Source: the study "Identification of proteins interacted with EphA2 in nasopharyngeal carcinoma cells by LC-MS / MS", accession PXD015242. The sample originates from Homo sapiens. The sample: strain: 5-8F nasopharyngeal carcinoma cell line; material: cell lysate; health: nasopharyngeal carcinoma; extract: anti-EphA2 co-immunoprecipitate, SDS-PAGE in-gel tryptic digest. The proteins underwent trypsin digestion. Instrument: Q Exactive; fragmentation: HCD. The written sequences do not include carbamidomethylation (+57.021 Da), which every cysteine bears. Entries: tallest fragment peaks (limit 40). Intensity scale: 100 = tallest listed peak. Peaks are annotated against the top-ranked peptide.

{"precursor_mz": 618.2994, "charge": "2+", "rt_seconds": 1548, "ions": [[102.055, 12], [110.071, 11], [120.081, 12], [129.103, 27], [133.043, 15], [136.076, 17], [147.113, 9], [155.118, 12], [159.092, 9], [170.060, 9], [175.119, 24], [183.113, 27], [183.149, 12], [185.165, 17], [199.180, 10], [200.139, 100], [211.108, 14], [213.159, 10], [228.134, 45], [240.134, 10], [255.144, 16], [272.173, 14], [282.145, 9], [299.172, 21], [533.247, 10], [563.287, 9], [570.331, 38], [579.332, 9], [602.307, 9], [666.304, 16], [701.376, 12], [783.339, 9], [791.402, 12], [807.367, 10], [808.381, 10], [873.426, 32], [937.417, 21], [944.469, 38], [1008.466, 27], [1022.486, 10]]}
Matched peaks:
- 175.12: y1+ +R
- 666.30: y5+
- 937.42: y8+ +GDV
- 1008.47: y9+ +A
- 228.13: b2+ +NL
- 299.17: b3+ +A
- 602.31: y5-CH4SO+
- 701.38: y6-CH4SO+
- 873.43: y8-CH4SO+
- 944.47: y9-CH4SO+
- 211.11: b2-NH3+
- 282.15: b3-NH3+
- 783.34: b8-H2O+
- 200.14: a2+
- 133.04: immonium C(cam)
Possible peptides:
- NLAGDVCAIM[+15.9949]R (confidence 90%)
Molecular formula: C49H86N16O17S2
Theoretical neutral mass: 1234.5798 Da
Error: +3.6 ppm
Cleavages seen: 4 of 10
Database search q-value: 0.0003
Organism: Homo sapiens
Observed mass: 1234.584 Da